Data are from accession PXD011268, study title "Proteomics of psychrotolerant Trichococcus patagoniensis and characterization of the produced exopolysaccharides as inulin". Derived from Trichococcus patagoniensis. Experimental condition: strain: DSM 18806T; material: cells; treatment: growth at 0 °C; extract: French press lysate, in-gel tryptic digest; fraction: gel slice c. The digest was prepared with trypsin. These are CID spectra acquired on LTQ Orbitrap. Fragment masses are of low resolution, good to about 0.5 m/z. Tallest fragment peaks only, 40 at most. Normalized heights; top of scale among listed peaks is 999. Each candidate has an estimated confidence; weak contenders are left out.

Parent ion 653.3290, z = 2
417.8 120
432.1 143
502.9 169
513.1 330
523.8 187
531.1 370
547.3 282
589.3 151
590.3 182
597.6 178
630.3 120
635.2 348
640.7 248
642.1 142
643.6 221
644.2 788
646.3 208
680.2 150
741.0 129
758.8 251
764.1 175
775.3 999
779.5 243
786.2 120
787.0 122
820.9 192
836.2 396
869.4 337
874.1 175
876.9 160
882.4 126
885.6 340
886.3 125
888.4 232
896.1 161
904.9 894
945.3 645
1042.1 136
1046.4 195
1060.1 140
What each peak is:
m/z 432.1: y4
m/z 547.3: y5
m/z 646.3: y6
m/z 775.3: y7
m/z 888.4: y8
m/z 945.3: y9
m/z 1046.4: y10
m/z 523.8: y10 2+
m/z 589.3: y11 2+
m/z 531.1: b6
m/z 513.1: b6-H2O
m/z 642.1: b7-H2O
m/z 644.2: precursor-H2O 2+
Proposed peptides:
  AGMTGIEVDSVAR	0.99
Modified residues: none | Formula: C53H92N16O20S | Monoisotopic mass: 1304.6395 Da | Bonds covered: 8 of 12 | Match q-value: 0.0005